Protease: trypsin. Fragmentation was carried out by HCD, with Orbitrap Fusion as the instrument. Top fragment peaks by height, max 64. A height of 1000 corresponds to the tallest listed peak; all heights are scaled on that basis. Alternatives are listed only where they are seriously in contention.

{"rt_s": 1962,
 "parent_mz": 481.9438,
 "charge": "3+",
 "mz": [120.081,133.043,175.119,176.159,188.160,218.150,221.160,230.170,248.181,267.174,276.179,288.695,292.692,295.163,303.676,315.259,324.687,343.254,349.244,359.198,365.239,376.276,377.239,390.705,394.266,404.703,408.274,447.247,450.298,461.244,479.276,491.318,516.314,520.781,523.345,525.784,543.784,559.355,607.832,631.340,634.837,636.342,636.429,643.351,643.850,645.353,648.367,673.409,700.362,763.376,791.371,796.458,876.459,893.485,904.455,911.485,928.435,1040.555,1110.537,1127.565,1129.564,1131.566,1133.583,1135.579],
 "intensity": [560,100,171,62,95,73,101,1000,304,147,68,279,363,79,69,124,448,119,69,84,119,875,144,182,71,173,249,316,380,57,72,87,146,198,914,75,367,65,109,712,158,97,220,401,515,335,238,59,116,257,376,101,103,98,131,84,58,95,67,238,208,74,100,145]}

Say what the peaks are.
376.276 -> y1 +K[TMT6plex], 523.345 -> y2 +F, 636.429 -> y3 +L, 796.458 -> y4 +C[Carbamidomethyl], 911.485 -> y5 +D, 377.239 -> b1 +[TMT6plex]-F, 267.174 -> b2++ +R, 648.367 -> b3 +D, 324.687 -> b3++, 404.703 -> b4++ +C[Carbamidomethyl], 461.244 -> b5++ +L, 525.784 -> y6-NH3++, 516.314 -> b2-NH3, 631.340 -> b3-NH3, 791.371 -> b4-NH3, 904.455 -> b5-NH3, 349.244 -> a1, 120.081 -> imm F, 133.043 -> imm C(cam), 230.170 -> tag ion

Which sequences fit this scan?
[TMT6plex]-FRDC[Carbamidomethyl]LFK[TMT6plex]
Estimated confidence: very high